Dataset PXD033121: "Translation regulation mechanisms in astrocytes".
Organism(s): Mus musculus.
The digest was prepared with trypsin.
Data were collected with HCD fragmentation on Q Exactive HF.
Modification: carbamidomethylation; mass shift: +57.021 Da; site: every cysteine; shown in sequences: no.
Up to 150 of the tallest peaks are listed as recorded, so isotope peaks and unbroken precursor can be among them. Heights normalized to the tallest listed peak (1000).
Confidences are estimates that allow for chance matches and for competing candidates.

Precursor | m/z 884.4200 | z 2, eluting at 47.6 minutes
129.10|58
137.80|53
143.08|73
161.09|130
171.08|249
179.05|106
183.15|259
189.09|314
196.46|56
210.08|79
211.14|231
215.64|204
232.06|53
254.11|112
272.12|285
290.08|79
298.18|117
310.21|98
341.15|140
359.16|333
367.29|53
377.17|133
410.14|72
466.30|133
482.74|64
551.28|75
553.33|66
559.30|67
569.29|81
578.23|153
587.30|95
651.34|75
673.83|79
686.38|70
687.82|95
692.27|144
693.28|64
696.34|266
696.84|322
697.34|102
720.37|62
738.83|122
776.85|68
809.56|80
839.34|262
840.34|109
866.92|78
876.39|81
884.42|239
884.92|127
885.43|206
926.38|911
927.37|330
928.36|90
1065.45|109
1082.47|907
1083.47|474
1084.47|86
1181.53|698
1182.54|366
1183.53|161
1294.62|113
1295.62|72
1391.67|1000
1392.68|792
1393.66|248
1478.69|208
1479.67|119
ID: TSTSPIVK(fo)SFNRNEC (fairly high, 90%)
PTMs: formylation on K8
Molecular formula: C73H118N22O27S
Explained intensity: 81%
Cleavages seen: 11 of 14
Peak assignments: a_2+ at 161.09, b_2-H2O+ at 171.08, y_1+ at 179.05, int PI-CO at 183.15, b_2+ at 189.09, int PI at 211.14, b_3-H2O+ at 272.12, y_2-H2O+ at 290.08, int SPI at 298.18, int PIV at 310.21, b_4-H2O+ at 359.16, b_4+ at 377.17, int PIVK(fo) at 466.30, int PIVK(fo)S at 553.33, b_6-H2O+ at 569.29, y_4+ at 578.23, b_6+ at 587.30, b_7+ at 686.38, y_11-NH3++ at 687.82, y_5+ at 692.27, y_11++ at 696.34, y_11++ 13C at 696.84, y_11++ 13C2 at 697.34, y_6+ at 839.34, y_6+ 13C at 840.34, precursor++ at 884.42, precursor++ 13C at 884.92, precursor++ 13C2 at 885.43, y_7+ at 926.38, y_7+ 13C at 927.37, y_8-NH3+ at 1065.45, y_8+ at 1082.47, y_8+ 13C at 1083.47, y_8+ 13C2 at 1084.47, y_9+ at 1181.53, y_9+ 13C at 1182.54, y_10+ at 1294.62, y_10+ 13C at 1295.62, y_11+ at 1391.67, y_11+ 13C at 1392.68, y_12+ at 1478.69